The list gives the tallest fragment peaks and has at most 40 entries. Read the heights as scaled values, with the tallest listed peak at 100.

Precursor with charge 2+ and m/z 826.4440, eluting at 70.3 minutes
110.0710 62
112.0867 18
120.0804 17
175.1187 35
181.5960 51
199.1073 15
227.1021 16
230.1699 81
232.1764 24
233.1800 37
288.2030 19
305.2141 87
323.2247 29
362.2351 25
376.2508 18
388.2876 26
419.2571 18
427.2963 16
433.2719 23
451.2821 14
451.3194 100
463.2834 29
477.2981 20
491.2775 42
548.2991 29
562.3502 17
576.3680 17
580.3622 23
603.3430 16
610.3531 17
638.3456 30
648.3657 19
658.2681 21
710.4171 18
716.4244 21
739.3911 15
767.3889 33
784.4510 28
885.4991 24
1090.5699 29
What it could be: {"[TMTpro]-GEFETGFEK[TMTpro]": 0.99}
Modifications: a TMTpro tag on the N-terminus and a TMTpro tag on K9; Calculated mass: 1650.8750 Da; Matched intensity: 41%; Cleavages seen: 7 of 8; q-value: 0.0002; Measured neutral mass: 1650.873 Da; Order not fixed by the main ion series: G6-F7
Labelled peaks:
m/z 120.0804: imm. F
m/z 305.2141: tag ion
m/z 362.2351: b1
m/z 451.3194: y1
m/z 463.2834: a2
m/z 491.2775: b2
m/z 562.3502: y2-H2O
m/z 580.3622: y2
m/z 610.3531: a3
m/z 638.3456: b3
m/z 739.3911: a4
m/z 767.3889: b4
m/z 784.4510: y4
m/z 885.4991: y5

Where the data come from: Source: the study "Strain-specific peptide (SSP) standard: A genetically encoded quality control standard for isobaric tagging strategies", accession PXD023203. The analysed material came from Mus musculus. Recorded for this sample: material: liver; mixed channels: liver from 8 mouse strains (129S1/SvImJ, A/J, C57BL/6J, CAST/EiJ, NOD/ShiLtJ, NZO/HlLtJ, PWK/PhJ, WSB/EiJ). The digestion used trypsin. Precursors were fragmented using HCD; instrument: Orbitrap Eclipse.